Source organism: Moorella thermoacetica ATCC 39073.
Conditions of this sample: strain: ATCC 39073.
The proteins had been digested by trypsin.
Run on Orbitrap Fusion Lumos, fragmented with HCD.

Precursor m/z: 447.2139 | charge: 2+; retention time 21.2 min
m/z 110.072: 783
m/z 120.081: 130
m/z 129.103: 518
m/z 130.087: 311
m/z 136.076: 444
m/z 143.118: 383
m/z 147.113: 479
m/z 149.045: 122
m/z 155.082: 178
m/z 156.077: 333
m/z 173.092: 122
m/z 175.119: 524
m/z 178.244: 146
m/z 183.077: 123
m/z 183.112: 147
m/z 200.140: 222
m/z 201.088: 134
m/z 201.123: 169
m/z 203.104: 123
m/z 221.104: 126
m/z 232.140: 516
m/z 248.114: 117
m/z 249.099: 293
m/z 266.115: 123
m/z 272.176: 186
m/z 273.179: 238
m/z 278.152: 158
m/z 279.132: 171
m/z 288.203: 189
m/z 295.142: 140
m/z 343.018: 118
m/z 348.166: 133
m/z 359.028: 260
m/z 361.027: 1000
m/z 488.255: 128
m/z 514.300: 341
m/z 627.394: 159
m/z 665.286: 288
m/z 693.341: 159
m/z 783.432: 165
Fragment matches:
y1	147.113
y2	278.152
y6	693.341
b2	201.088
y1-H2O	129.103
y1-NH3	130.087
y4-NH3	488.255
b2-H2O	183.077
a2	173.092
Match: EAGMQVMK
P(correct): 0.90
Alternative assignments: none close
Share of listed intensity explained: 21% | Bonds covered: 3 of 7 | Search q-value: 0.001 | Stretches of unproven order: E1-A2, G3-V6